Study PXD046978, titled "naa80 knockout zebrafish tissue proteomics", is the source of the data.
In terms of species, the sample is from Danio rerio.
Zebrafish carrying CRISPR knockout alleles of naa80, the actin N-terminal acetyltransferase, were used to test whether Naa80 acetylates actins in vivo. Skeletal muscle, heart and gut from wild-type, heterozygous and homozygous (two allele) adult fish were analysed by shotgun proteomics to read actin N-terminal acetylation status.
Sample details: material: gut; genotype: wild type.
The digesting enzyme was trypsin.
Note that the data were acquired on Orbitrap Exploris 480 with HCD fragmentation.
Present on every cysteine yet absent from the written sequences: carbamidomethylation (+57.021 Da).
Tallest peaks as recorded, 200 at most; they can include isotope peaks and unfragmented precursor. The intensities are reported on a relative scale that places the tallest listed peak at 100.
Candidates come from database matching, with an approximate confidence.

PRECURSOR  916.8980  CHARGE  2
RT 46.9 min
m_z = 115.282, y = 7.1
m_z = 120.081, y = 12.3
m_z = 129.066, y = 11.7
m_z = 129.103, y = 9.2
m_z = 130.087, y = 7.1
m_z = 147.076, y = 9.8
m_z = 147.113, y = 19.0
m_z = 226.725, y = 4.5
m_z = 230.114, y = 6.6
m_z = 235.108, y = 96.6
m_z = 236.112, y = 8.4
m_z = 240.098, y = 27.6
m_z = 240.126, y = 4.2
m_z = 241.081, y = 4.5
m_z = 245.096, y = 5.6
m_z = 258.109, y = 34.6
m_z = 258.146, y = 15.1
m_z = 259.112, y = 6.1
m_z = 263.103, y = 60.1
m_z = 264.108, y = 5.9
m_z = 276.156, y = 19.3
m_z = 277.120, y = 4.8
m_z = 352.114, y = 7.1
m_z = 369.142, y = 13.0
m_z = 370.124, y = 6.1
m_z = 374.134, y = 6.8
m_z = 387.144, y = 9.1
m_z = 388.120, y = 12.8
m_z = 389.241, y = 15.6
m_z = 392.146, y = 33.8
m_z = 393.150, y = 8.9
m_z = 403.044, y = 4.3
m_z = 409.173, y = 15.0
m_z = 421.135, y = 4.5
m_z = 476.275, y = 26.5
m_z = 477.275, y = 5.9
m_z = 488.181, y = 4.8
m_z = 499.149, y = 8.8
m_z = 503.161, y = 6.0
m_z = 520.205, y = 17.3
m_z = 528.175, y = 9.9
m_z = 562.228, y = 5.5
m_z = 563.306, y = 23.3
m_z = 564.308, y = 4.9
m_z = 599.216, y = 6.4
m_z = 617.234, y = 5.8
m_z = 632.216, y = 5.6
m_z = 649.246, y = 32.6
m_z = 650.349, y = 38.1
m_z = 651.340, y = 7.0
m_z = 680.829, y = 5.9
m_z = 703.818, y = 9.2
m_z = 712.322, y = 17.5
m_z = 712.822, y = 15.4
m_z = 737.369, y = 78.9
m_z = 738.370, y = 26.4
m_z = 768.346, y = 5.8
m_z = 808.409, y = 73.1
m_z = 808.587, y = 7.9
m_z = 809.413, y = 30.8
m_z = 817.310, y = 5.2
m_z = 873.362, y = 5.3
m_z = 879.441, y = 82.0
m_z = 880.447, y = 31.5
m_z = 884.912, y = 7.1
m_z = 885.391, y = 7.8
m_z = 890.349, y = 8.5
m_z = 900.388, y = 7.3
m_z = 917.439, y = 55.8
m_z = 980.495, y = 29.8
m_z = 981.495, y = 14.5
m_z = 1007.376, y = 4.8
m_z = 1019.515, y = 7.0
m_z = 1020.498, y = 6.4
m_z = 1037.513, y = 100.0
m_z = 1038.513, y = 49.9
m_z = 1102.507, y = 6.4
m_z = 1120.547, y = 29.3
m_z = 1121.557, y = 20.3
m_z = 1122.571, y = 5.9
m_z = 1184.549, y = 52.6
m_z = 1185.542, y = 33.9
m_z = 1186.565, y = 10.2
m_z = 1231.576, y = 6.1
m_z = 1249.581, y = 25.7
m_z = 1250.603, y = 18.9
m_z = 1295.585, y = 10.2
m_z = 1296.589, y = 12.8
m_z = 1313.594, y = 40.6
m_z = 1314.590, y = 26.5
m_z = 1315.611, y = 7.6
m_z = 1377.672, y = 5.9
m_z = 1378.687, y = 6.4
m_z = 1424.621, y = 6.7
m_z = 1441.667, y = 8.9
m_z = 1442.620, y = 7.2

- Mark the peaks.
  147.113 y1+ +K, 276.156 y2+ +E, 389.241 y3+ +L, 476.275 y4+ +S, 563.306 y5+ +S, 737.369 y7+ +SS, 808.409 y8+ +A, 879.441 y9+ +A, 980.495 y10+ +T, 1037.513 y11+ +G, 1184.549 y12+ +M(+15.99), 1313.594 y13+ +E, 263.103 b2+ +DF, 392.146 b3+ +E, 520.205 b4+ +Q, 649.246 b5+ +E, 129.103 y1-H2O+, 130.087 y1-NH3+, 258.146 y2-H2O+, 1120.547 y12-CH4SO+, 1295.585 y13-H2O+, 1424.621 y14-NH3+, 712.322 y14-H2O++, 245.096 b2-H2O+, 374.134 b3-H2O+, 632.216 b5-NH3+, 1007.376 b9-H2O+, 235.108 a2+, 230.114 int GTA, 240.098 int EQ-H2O, 258.109 int EQ, 277.120 int FE, 120.081 imm F, 236.112 a2+ iso1, 259.112 int EQ iso1, 264.108 b2+ iso1, 393.150 b3+ iso1, 477.275 y4+ iso1, 564.308 y5+ iso1, 712.822 y14-H2O++ iso1, 738.370 y7+ iso1, 809.413 y8+ iso1, 880.447 y9+ iso1, 981.495 y10+ iso1, 1038.513 y11+ iso1, 1121.557 y12-CH4SO+ iso1, 1185.542 y12+ iso1, 1296.589 y13-H2O+ iso1, 1314.590 y13+ iso1

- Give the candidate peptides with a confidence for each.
  1) DFEQEM(+15.99)GTAASSSSLEK (confident, 99%)

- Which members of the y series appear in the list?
  y1, y2, y3, y4, y5, y7, y8, y9, y10, y11, y12 and y13.